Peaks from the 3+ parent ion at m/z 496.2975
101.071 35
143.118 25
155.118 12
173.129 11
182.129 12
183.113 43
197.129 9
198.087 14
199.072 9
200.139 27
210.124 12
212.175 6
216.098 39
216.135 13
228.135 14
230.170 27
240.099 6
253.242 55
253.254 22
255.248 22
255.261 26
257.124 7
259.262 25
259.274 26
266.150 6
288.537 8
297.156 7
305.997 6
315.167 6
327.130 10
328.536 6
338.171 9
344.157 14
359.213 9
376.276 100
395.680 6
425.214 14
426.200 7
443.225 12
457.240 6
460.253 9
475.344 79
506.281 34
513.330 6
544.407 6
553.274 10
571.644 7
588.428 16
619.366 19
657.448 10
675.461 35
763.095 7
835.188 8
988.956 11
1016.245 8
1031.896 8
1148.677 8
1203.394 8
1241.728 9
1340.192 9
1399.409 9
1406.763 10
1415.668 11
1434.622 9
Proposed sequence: QVSQQLQSLVK(tmt)
Est. probability: 99%
PTMs: a TMT 6/10/11-plex tag on K11
Molecular formula: C62[13C]4H116N17[15N]O20
Precursor error: -0.7 ppm
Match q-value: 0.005
Protein match: Vitellogenin (MGAL_10B083961, A0A8B6F3S5)
Residues: 1374-1384
Taxon: Mytilus galloprovincialis
Stretches of unproven order: Q1-V2, Q5-Q7
Peak assignments: 101.071 a1, 200.139 a2, 210.124 b2-H2O, 228.135 b2, 230.170 cleaved tag, 297.156 b3-H2O, 315.167 b3, 344.157 internal-SQQ, 376.276 y1, 425.214 b4-H2O, 426.200 b4-NH3, 443.225 b4, 457.240 internal-SQQL, 475.344 y2, 553.274 b5-H2O, 588.428 y3, 657.448 y4-H2O, 675.461 y4

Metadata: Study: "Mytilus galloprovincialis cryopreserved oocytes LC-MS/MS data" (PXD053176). This sample is of Mytilus galloprovincialis origin. Sample conditions: material: oocytes; multiplexed conditions: seawater control, DMSO 1.5 M, ethylene glycol 1.5 M, each cryoprotectant with flash freezing or monitored slow freezing; fraction: 4. The peptides come from proteins digested with trypsin. Which instrument? LTQ Orbitrap Elite.